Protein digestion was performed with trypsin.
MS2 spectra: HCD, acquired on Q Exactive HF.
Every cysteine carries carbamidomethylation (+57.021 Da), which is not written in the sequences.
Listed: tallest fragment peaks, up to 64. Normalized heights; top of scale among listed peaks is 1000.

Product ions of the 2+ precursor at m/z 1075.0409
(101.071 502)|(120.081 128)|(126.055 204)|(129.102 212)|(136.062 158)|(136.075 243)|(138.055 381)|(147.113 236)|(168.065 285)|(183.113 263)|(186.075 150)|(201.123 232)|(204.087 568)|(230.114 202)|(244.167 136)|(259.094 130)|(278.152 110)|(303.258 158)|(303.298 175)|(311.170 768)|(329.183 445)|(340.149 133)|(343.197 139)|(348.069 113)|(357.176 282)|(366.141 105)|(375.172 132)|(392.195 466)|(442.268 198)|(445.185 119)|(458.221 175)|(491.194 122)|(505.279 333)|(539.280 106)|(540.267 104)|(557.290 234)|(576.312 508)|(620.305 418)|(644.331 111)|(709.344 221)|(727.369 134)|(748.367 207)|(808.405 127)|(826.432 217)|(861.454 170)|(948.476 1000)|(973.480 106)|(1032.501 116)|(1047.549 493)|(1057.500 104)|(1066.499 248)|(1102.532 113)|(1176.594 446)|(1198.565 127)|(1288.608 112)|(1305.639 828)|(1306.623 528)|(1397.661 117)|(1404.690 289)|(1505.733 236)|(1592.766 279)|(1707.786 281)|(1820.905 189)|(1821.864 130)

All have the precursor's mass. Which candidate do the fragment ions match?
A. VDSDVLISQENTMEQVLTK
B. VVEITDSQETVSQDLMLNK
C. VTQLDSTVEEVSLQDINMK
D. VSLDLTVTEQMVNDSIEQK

C, namely VTQLDSTVEEVSLQDINMK.

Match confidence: 0.99
Explained peaks: {"948.48": "y8", "1305.64": "y11", "311.17": "b3-H2O", "101.07": "immonium Q", "1047.55": "y9", "392.20": "y3", "1176.59": "y10", "329.18": "b3", "620.31": "y5", "505.28": "y4", "1404.69": "y12", "357.18": "internal QLD", "1707.79": "y15", "1592.77": "y14", "183.11": "b2-H2O", "147.11": "y1", "1505.73": "y13", "557.29": "b5", "201.12": "b2", "826.43": "b8-H2O", "129.10": "y1-H2O", "748.37": "y6", "230.11": "internal TQ", "442.27": "b4", "1820.91": "y16", "458.22": "internal TQLD", "861.45": "y7", "343.20": "internal TQL", "727.37": "b7-H2O", "375.17": "y3-NH3", "259.09": "internal EE", "1102.53": "b10", "1288.61": "b12", "644.33": "b6", "278.15": "y2", "539.28": "b5-H2O", "973.48": "b9", "540.27": "b5-NH3"}